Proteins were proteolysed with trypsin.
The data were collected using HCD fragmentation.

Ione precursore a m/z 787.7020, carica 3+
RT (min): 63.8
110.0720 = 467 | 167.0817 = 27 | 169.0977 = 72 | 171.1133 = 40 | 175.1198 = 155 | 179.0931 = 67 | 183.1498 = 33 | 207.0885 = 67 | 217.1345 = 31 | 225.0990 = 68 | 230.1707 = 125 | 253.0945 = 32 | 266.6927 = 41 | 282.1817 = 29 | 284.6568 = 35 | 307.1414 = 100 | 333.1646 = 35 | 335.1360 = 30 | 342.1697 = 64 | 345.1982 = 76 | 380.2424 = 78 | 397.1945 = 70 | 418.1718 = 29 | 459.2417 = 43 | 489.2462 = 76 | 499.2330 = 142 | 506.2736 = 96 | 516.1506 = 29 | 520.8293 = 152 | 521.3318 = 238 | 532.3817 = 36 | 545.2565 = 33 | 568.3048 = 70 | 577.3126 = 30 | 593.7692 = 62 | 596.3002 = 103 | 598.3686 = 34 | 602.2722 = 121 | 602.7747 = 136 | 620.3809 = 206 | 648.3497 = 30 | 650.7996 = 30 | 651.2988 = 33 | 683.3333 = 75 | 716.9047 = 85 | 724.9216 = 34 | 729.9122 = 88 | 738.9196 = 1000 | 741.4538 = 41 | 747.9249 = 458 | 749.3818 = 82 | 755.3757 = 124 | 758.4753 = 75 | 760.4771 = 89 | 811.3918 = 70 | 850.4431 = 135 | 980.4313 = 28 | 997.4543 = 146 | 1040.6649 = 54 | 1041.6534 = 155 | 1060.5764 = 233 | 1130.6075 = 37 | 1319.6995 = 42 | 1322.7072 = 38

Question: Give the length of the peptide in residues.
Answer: Length: 19 residues.

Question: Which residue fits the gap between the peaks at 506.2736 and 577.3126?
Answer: Observed 71.0390, residue mass 71.0371, matched to alanine (A).

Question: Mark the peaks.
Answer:
- y1 +R, 175.12
- y4 +PFS, 506.27
- y5 +A, 577.31
- y6 +A, 648.35
- y8 +TT, 850.44
- y10 +PL, 1060.58
- b1 +(tmt)-D, 345.20
- b2 +N, 459.24
- b3 +H, 596.30
- b4 +S, 683.33
- b4++, 342.17
- b5 +Q, 811.39
- b7 +AD, 997.45
- b7++, 499.23
- y4-NH3, 489.25
- b4-H2O++, 333.16
- b5-H2O++, 397.19
- b7-NH3, 980.43
- b9-H3PO4++, 602.27
- b10-H3PO4++, 650.80
- a3, 568.30
- immonium H, 110.07
- cleaved tag, 230.17
- b9-H3PO4++ iso1, 602.77
- b10-H3PO4++ iso1, 651.30

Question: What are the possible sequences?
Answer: (tmt)-DNHSQADHS(ph)PLTTAAPFSR
Confidence in the match: almost certain

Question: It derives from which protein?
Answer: SH3 domain-binding protein 1 (Sh3bp1, P55194), residues 254 to 272 (other genes whose proteins hold it: 1).

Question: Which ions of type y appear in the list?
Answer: y1, y4, y5, y6, y8 and y10.

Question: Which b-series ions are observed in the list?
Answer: b1, b2, b3, b4, b5 and b7.